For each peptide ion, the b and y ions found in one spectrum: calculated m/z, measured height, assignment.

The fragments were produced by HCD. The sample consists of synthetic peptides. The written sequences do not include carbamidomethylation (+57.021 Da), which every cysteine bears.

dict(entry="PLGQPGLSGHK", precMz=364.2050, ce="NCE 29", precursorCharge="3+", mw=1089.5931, mz_values=[147.113, 211.144, 214.616, 268.166, 271.158, 284.172, 341.193, 348.195, 396.224, 428.225, 440.735, 472.751, 497.277, 541.309, 550.298, 598.331, 663.382, 695.383, 807.436, 880.464], intensity_values=[0.08, 0.14, 0.08, 0.11, 0.04, 0.16, 0.13, 0.28, 1.00, 0.81, 0.02, 0.01, 0.03, 0.34, 0.31, 0.28, 0.02, 0.31, 0.01, 0.01], ann=["y1", "b2", "y4²⁺", "b3", "y5²⁺", "y2", "y3", "y7²⁺", "b4", "y4", "y9²⁺", "b10²⁺", "y10²⁺", "y5", "b6", "y6", "b7", "y7", "b9", "y9"])

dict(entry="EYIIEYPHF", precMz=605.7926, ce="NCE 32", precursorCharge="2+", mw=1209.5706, mz_values=[166.086, 293.113, 303.145, 400.198, 406.197, 563.261, 692.304, 805.388, 918.472, 1045.499], intensity_values=[0.32, 0.49, 0.59, 1.00, 0.08, 0.26, 0.32, 0.49, 0.17, 0.08], ann=["y1", "b2", "y2", "y3", "b3", "y4", "y5", "y6", "y7", "b8"])

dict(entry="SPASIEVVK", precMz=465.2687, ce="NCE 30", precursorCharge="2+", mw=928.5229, mz_values=[147.113, 185.092, 246.181, 256.129, 343.161, 345.250, 421.753, 474.292, 585.288, 587.376, 674.408, 684.356, 745.445, 842.498], intensity_values=[0.18, 0.34, 0.11, 0.15, 0.05, 0.06, 1.00, 0.08, 0.03, 0.11, 0.48, 0.03, 0.64, 0.07], ann=["y1", "b2", "y2", "b3", "b4", "y3", "y8²⁺", "y4", "b6", "y5", "y6", "b7", "y7", "y8"])

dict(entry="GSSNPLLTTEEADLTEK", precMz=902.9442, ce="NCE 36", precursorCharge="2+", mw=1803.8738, mz_values=[145.061, 147.113, 276.155, 346.136, 377.203, 443.188, 490.287, 556.273, 605.314, 669.357, 676.351, 805.394, 934.436, 1035.484, 1136.532, 1249.616, 1459.753], intensity_values=[0.25, 0.24, 0.25, 0.10, 0.56, 0.16, 0.70, 0.21, 0.46, 0.14, 0.34, 0.37, 0.21, 0.58, 1.00, 0.59, 0.35], ann=["b2", "y1", "y2", "b4", "y3", "b5", "y4", "b6", "y5", "b7", "y6", "y7", "y8", "y9", "y10", "y11", "y13"])

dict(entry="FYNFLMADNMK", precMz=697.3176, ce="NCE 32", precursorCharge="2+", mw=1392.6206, mz_values=[147.113, 278.153, 311.139, 392.196, 425.182, 507.223, 572.250, 578.260, 685.334, 709.301, 822.385, 969.453, 1083.496, 1246.559, 1247.522], intensity_values=[0.13, 0.13, 0.56, 0.41, 0.58, 0.35, 0.10, 0.61, 0.02, 1.00, 0.88, 0.52, 0.84, 0.10, 0.03], ann=["y1", "y2", "b2", "y3", "b3", "y4", "b4", "y5", "b5", "y6", "y7", "y8", "y9", "y10", "b10"])

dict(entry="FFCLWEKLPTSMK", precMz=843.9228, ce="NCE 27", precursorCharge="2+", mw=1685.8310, mz_values=[147.113, 278.153, 295.144, 365.185, 455.175, 563.286, 568.259, 616.839, 676.370, 696.854, 754.338, 770.389, 770.870, 804.465, 933.507, 1011.476, 1119.587, 1124.560, 1232.671, 1322.660, 1392.701], intensity_values=[0.17, 0.16, 0.16, 0.11, 0.64, 0.91, 0.19, 0.06, 0.32, 1.00, 0.14, 0.34, 0.22, 0.39, 0.52, 0.06, 0.65, 0.38, 0.32, 0.04, 0.19], ann=["y1", "y2", "b2", "y3", "b3", "y5", "b4", "y10²⁺", "y6", "y11²⁺", "b5", "y12²⁺", "b12²⁺", "y7", "y8", "b7", "y9", "b8", "y10", "b10", "y11"])

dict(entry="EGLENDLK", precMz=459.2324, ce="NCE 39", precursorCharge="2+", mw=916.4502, mz_values=[147.113, 187.071, 260.197, 300.155, 375.224, 489.267, 618.309, 731.393, 788.415], intensity_values=[0.76, 0.14, 1.00, 0.03, 0.24, 0.35, 0.44, 0.05, 0.06], ann=["y1", "b2", "y2", "b3", "y3", "y4", "y5", "y6", "y7"])

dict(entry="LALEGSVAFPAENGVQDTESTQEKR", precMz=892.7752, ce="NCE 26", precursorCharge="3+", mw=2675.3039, mz_values=[175.119, 185.128, 298.213, 303.214, 427.255, 484.277, 571.309, 661.363, 670.377, 741.414, 746.355, 748.395, 810.877, 846.395, 877.437, 894.922, 968.456, 978.485, 1003.974, 1053.509, 1093.512, 1097.025, 1125.535, 1190.057, 1221.571, 1246.599, 1491.703, 1788.836], intensity_values=[0.08, 0.25, 0.13, 0.04, 0.07, 0.02, 0.04, 0.02, 0.03, 0.04, 0.04, 0.05, 0.03, 0.03, 0.03, 1.00, 0.45, 0.06, 0.47, 0.14, 0.03, 0.08, 0.29, 0.14, 0.07, 0.07, 0.03, 0.03], ann=["y1", "b2", "b3", "y2", "b4", "b5", "b6", "y5", "b7", "b8", "y13²⁺", "y6", "y14²⁺", "y15²⁺", "y7", "y16²⁺", "y17²⁺", "y8", "y18²⁺", "y19²⁺", "y9", "y20²⁺", "y21²⁺", "y22²⁺", "y10", "y23²⁺", "y13", "y16"])

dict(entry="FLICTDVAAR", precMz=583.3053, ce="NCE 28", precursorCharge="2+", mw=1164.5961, mz_values=[175.119, 246.156, 261.160, 317.193, 374.244, 396.687, 416.262, 453.229, 509.771, 531.289, 534.274, 632.336, 635.322, 750.349, 792.367, 849.417, 905.451, 1018.535], intensity_values=[0.04, 0.02, 0.73, 0.06, 0.08, 0.10, 0.10, 0.34, 0.04, 0.12, 0.02, 0.43, 0.01, 0.01, 1.00, 0.01, 0.82, 0.04], ann=["y1", "y2", "b2", "y3", "b3", "y7²⁺", "y4", "y8²⁺", "y9²⁺", "y5", "b4", "y6", "b5", "b6", "y7", "b7", "y8", "y9"])